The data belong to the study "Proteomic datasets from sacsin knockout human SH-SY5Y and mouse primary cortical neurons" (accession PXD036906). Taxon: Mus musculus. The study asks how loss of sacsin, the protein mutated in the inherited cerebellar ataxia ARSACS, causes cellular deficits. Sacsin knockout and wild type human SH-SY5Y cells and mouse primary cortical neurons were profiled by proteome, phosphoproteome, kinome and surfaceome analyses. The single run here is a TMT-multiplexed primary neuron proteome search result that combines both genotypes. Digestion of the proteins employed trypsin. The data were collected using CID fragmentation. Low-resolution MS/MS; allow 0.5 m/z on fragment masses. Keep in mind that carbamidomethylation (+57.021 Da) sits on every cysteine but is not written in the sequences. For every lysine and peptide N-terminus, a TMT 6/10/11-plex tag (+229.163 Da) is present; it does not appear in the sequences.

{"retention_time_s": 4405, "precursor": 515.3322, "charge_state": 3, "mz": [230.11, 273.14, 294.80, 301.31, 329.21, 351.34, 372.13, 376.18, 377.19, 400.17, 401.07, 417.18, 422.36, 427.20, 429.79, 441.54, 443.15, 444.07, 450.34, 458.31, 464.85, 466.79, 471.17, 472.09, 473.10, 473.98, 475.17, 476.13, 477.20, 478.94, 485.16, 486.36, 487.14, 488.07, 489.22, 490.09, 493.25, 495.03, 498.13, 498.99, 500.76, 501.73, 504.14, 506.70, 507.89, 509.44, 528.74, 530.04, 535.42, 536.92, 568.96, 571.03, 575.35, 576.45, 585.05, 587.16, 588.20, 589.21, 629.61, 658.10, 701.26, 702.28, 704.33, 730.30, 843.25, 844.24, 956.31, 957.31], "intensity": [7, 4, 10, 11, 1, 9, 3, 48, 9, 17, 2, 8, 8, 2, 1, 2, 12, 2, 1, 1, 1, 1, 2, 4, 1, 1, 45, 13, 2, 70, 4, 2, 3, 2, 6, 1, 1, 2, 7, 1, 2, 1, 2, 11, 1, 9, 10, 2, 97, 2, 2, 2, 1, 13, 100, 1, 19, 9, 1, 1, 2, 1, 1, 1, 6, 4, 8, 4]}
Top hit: LGSGEGLIIVK - 0.99
Chemical formula: C65[13C]8H128N14[15N]2O19; Calculated monoisotopic mass: 1542.9751 Da; Precursor mass error: -0.2 ppm; Share of listed intensity explained: 77%; Protein match: Rap guanine nucleotide exchange factor 4 (Rapgef4, Q9EQZ6); Organism: Mus musculus; Order not shown by the fragments: L1-G2, E5-L7
Peak identities: [(294.80, "y3++"), (351.34, "y4++"), (372.13, "a2"), (376.18, "y1"), (377.19, "y1 13C"), (400.17, "b2"), (401.07, "b2 13C"), (422.36, "b7++"), (475.17, "y2"), (476.13, "y2 13C"), (478.94, "b8++"), (487.14, "b3"), (500.76, "y7++"), (509.44, "parent-H2O+++"), (535.42, "b9++"), (585.05, "b10++"), (588.20, "y3"), (589.21, "y3 13C"), (843.25, "b7"), (844.24, "b7 13C"), (956.31, "b8"), (957.31, "b8 13C")]